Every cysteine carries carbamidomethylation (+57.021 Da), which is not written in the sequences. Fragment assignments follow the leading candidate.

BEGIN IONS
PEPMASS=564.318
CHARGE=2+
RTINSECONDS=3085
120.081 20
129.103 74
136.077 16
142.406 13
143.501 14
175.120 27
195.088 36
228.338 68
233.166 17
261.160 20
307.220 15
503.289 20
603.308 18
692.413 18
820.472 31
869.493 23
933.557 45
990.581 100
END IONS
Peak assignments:
| m/z | ion |
|---|---|
| 175.120 | y1 |
| 692.413 | y6 |
| 820.472 | y7 |
| 933.557 | y8 |
| 990.581 | y9 |
| 195.088 | b2 |
| 233.166 | IF-CO internal |
| 261.160 | IF internal |
| 120.081 | F immonium |
Peptide: HGLQTVGIFR - 99%
Chemical formula: C51H82N16O13
Monoisotopic mass: 1126.6247 Da
Intensity explained: 55%
Backbone bonds with an ion: 5 of 9
Protein: Rho GTPase-activating protein 6 (Arhgap6, O54834)
Residues: 426-435
Neutral mass: 1126.621 Da
Stretches of unproven order: T5-F9

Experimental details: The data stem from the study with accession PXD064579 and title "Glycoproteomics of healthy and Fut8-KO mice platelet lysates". The sample derives from Mus musculus. Experimental condition: material: platelet lysate; extract: HILIC glycopeptide enrichment of tryptic peptides. The proteins were cleaved with trypsin. These are HCD spectra acquired on Orbitrap Exploris 480.